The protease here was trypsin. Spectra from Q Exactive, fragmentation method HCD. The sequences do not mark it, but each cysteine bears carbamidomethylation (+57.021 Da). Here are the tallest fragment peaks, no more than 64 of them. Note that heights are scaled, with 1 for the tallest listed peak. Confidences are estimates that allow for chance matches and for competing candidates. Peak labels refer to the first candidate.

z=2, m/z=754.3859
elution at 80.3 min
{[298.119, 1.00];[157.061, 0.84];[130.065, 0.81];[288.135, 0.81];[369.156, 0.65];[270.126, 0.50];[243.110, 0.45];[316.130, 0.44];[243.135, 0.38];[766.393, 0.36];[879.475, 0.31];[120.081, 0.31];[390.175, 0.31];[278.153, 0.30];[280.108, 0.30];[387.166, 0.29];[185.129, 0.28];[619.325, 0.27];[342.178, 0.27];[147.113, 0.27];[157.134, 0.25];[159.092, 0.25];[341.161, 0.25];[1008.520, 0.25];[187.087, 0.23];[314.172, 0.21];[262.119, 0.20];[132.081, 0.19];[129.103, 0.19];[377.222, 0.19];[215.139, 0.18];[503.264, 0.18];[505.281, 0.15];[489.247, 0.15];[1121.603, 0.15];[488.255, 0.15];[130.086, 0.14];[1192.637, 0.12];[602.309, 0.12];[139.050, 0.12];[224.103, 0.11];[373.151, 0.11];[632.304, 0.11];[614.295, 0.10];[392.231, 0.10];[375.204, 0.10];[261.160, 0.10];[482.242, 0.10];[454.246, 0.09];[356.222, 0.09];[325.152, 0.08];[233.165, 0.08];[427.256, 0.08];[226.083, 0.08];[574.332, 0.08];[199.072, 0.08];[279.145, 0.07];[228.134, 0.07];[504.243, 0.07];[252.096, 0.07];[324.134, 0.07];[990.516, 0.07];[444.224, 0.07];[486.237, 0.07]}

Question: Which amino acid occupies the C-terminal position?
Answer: Residue: lysine (K).

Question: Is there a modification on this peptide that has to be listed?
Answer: The answer is no.

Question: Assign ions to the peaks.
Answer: 147.113 y1 +K; 278.153 y2 +M; 377.222 y3 +V; 505.281 y4 +Q; 619.325 y5 +N; 766.393 y6 +F; 879.475 y7 +L; 1008.520 y8 +E; 1121.603 y9 +L; 1192.637 y10 +A; 316.130 b2 +EW; 387.166 b3 +A; 129.103 y1-H2O; 130.086 y1-NH3; 488.255 y4-NH3; 990.516 y8-H2O; 298.119 b2-H2O; 369.156 b3-H2O; 482.242 b4-H2O; 288.135 a2; 157.134 AL-CO internal; 185.129 AL internal; 215.139 LE-CO internal; 228.134 QV internal; 233.165 LF-CO internal; 243.110 NQ internal; 243.135 LE internal; 261.160 LF internal; 262.119 FN internal; 314.172 ALE internal; 342.178 NQV internal; 375.204 LFN internal; 390.175 FNQ internal; 427.256 ALEL internal; 489.247 FNQV internal; 503.264 LFNQ internal; 504.243 ELFN internal; 120.081 imm. F; 159.092 imm. W

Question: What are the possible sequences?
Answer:
#1 EWALELFNQVMK (99%)

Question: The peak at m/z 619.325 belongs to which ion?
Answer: m/z 619.325: y5, the last 5 residues (NQVMK), charge 1+.

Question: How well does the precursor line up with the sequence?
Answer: The expected m/z is 754.3843, making the error +2.1 ppm.

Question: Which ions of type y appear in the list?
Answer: y1, y2, y3, y4, y5, y6, y7, y8, y9 and y10.

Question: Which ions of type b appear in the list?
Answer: b2 and b3.